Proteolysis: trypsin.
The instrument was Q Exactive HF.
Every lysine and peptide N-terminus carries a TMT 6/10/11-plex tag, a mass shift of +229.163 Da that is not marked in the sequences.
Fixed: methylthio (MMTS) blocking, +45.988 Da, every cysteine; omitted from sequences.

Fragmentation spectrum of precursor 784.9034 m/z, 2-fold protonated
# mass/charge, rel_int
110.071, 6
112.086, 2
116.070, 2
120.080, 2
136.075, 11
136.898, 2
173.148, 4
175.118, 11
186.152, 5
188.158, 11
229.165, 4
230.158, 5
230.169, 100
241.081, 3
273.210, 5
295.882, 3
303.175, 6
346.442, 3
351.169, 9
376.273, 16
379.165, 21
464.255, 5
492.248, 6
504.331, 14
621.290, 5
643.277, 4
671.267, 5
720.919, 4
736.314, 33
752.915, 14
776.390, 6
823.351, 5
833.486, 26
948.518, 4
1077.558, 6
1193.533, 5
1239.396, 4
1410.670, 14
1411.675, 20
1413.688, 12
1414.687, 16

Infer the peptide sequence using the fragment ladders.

Precursor at m/z 784.9034 and 2+, hence neutral mass 1567.792 Da.

y series, read from the C-terminus, starting from water plus a proton (19.018):
y1 376.273: +357.255 = K(+229.16)
y2 504.331: +128.058 = Q
y(n) 833.486: +329.155 = an unread stretch
y(n) 948.518: +115.032 = D
y(n) 1077.558: +129.040 = E
The last y ion falls 491.24 short of MH+, which corresponds to possibly C(+45.99) + L/I, or D + F, or D + M(+15.99), or M + M, after taking off the terminal +229.16 (order not shown)

b ladder from the N-terminus, baseline proton = 1.007:
b1 379.165: +378.158 = C(+45.99) with the terminal +229.16
b2 492.248: +113.083 = L/I
b3 621.290: +129.042 = E
b4 736.314: +115.024 = D
b5 823.351: +87.037 = S
b(n) 1193.533: +370.182 = an unread stretch
Last b ion to whole peptide (MH+, less water): 357.26 = K(+229.16)

From b 823.351, y 504.331 and the neutral mass: 242.12 = possibly E + L/I (order not shown)

Sequence with mass gaps: CLEDS[242.12 Da]QK. I and L are not distinguished.

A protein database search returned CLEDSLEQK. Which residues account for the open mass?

242.12 Da is LE, whose residues add up to 242.127.
Total: 1567.799 Da calculated, 1567.792 Da from the precursor.

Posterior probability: 0.99
Fragment annotation:
intact tag	230.169
b4	736.314
y5	833.486
b1	379.165
y1	376.273
y2	504.331
a1	351.169
b2	492.248
y7	1077.558
prec-NH3^2	776.390
b5	823.351
b3	621.290
a2	464.255
b8	1193.533
y6	948.518